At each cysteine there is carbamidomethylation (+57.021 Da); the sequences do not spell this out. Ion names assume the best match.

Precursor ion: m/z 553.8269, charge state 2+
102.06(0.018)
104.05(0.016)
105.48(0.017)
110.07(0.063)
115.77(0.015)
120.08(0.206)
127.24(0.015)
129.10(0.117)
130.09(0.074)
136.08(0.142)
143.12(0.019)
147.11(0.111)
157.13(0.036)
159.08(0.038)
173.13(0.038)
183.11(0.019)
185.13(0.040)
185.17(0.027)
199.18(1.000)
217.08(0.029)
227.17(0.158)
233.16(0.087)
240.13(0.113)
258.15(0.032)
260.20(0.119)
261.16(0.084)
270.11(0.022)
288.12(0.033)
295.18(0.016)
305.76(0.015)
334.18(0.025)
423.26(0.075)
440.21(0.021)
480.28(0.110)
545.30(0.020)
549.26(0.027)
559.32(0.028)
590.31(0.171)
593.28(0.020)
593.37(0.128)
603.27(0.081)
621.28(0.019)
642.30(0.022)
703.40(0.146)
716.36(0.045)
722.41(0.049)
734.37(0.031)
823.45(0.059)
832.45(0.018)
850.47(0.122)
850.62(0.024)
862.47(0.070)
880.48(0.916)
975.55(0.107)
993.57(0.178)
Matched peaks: y1 147.11, y2 260.20, y3 423.26, y4 480.28, y5 593.37, y6 722.41, y7 823.45, y8 880.48, y9 993.57, b2 227.17, y1-H2O 129.10, y1-NH3 130.09, y8-H2O 862.47, y9-H2O 975.55, a2 199.18, GT internal 159.08, GTE-H2O internal 270.11, GTE internal 288.12, LGY internal 334.18, E immonium 102.06, Y immonium 136.08
Proposed sequence: LLGTELGYLK
Est. probability: 99%
PTMs: none | Elemental formula: C52H87N11O15 | Share of listed intensity explained: 68% | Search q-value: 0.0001 | Protein match: Apolipoprotein B-100 (apoba, A0A8N7T7N7) | Location: 758-767 | Species: Danio rerio | Precursor neutral mass: 1105.639 Da | Residues whose order the peaks leave open: none

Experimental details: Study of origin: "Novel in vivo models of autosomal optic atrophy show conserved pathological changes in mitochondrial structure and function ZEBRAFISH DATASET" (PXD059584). The sample was prepared from Danio rerio. The sample: material: larval heads. The proteins underwent trypsin digestion. For these measurements the instrument was Q Exactive. Note that fragments of known charge are reported as if singly charged.